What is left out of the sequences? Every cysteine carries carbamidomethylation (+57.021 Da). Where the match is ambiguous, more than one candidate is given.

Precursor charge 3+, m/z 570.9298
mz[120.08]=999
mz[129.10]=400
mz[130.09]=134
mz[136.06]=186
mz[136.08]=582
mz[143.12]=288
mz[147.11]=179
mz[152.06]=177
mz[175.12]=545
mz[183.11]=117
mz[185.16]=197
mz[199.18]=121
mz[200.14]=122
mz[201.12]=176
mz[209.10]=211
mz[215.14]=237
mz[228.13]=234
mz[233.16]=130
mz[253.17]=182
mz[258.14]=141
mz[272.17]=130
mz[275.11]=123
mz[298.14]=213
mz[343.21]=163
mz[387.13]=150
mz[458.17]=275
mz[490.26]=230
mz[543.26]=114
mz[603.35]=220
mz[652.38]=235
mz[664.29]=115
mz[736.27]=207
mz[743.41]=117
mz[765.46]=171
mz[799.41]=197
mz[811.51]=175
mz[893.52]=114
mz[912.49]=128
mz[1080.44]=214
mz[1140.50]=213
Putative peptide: AHFNLDESGVLSLDR and a calcium ion in place of two protons (+37.947 Da), position not fixed by the fragments
Assignment confidence: tentative
Interpreted peaks: 175.12 is y1; 490.26 is y4; 603.35 is y5; 209.10 is b2; 120.08 is imm. F

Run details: Taxon: Mus musculus. Recorded for this sample: strain: NOD; material: pancreatic islets. Proteolytic enzyme: trypsin. Run on timsTOF. Fragment peaks have been charge-reduced to 1+ wherever their charge could be determined.